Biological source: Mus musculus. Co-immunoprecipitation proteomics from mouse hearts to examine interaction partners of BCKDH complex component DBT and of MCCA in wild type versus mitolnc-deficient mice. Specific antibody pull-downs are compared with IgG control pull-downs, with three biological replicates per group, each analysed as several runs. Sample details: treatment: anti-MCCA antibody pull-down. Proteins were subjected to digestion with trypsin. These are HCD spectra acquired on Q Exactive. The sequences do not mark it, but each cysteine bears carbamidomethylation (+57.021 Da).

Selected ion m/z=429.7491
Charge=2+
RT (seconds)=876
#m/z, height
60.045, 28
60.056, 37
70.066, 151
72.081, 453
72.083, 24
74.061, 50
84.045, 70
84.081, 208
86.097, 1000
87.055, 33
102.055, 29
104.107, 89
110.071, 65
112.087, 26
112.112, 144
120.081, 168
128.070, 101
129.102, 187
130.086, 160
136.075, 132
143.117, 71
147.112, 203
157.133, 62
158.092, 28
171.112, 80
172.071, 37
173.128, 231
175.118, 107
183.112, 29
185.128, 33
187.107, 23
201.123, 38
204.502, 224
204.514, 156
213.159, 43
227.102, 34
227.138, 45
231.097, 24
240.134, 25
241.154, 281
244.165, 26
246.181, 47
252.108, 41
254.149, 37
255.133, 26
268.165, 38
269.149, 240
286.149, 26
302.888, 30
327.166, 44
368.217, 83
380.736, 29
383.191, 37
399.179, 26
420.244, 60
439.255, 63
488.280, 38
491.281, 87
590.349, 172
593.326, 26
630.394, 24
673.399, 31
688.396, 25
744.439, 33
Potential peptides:
#1 [+26.0157]-IEVASSVK (confidence 85%)
Share of listed intensity explained: 59% | Protein's organism: Mus musculus | Order taken from the database: I1-E2
Identified fragments:
mz,ion
60.045,imm(S)
72.081,imm(V)
84.045,imm(E-H2O)
84.081,imm(K-NH3)
86.097,imm(L/I)
102.055,imm(E)
112.112,a1
129.102,y1-H2O
130.086,y1-NH3
143.117,int(VA-CO)
147.112,y1
171.112,int(VA)
187.107,int(SV)
241.154,a2
246.181,y2
269.149,b2
368.217,b3
420.244,y4
439.255,b4
491.281,y5
590.349,y6